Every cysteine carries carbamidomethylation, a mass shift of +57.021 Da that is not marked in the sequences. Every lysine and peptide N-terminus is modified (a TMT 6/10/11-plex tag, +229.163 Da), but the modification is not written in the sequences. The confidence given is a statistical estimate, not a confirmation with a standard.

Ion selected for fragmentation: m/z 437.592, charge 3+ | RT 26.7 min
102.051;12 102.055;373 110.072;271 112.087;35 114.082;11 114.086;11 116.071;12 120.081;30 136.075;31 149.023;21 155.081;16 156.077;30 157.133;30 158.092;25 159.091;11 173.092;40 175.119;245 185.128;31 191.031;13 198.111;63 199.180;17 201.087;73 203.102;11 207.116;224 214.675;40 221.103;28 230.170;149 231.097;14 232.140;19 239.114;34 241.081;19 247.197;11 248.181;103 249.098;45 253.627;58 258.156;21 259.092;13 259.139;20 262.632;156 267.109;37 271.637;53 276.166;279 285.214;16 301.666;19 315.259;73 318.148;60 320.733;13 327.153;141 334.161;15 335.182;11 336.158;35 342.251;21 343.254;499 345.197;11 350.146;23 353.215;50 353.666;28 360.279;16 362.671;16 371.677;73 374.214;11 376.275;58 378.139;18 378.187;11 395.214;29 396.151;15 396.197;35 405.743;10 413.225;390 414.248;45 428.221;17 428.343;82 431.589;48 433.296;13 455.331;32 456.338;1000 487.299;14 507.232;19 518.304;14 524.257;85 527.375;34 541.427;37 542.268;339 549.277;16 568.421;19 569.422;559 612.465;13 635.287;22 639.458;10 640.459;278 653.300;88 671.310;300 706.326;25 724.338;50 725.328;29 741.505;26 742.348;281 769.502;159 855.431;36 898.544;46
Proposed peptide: LILAEEHTR
Estimated probability: 0.99
Bond coverage: 8 of 8; Protein: 1-deoxy-D-xylulose-5-phosphate synthase (dxs, A0ABX6NLU3); Protein's organism: Oceanidesulfovibrio marinus; Observed mass: 1309.754 Da; Order not shown by the fragments: none
Fragment ions: 102.055 -> imm(E), 110.072 -> imm(H), 112.087 -> imm(R-NH3), 157.133 -> LA-CO internal, 158.092 -> y1-NH3+, 173.092 -> AE-CO internal, 175.119 -> y1+, 185.128 -> LA internal, 198.111 -> y3-H2O++, 201.087 -> AE internal, 207.116 -> y3++, 221.103 -> HT-H2O internal, 230.170 -> whole tag, 231.097 -> EE-CO internal, 239.114 -> HT internal, 241.081 -> EE-H2O internal, 249.098 -> EH-H2O internal, 258.156 -> y2-H2O+, 259.092 -> EE internal, 259.139 -> y2-NH3+, 262.632 -> y4-H2O++, 267.109 -> EH internal, 271.637 -> y4++, 276.166 -> y2+, 315.259 -> a1+, 327.153 -> y5-H2O++, 336.158 -> y5++, 343.254 -> b1+, 362.671 -> y6-H2O++, 371.677 -> y6++, 378.139 -> EEH-H2O internal, 395.214 -> y3-H2O+, 396.151 -> EEH internal, 396.197 -> y3-NH3+, 413.225 -> y3+, 428.221 -> y7++, 428.343 -> a2+, 431.589 -> precursor-H2O+++, 456.338 -> b2+, 518.304 -> b7++, 524.257 -> y4-H2O+, 541.427 -> a3+, 542.268 -> y4+, 569.422 -> b3+, 612.465 -> a4+, 640.459 -> b4+, 653.300 -> y5-H2O+, 671.310 -> y5+, 724.338 -> y6-H2O+, 741.505 -> a5+, 742.348 -> y6+, 769.502 -> b5+, 855.431 -> y7+, 898.544 -> b6+

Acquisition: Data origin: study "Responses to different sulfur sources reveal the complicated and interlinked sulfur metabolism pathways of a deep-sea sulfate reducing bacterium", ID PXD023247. Biological source: Oceanidesulfovibrio marinus. The sample: run type: fraction series; strain: CS1; material: cells. enzyme=trypsin. Instrument: Q Exactive Plus (fragmentation by HCD).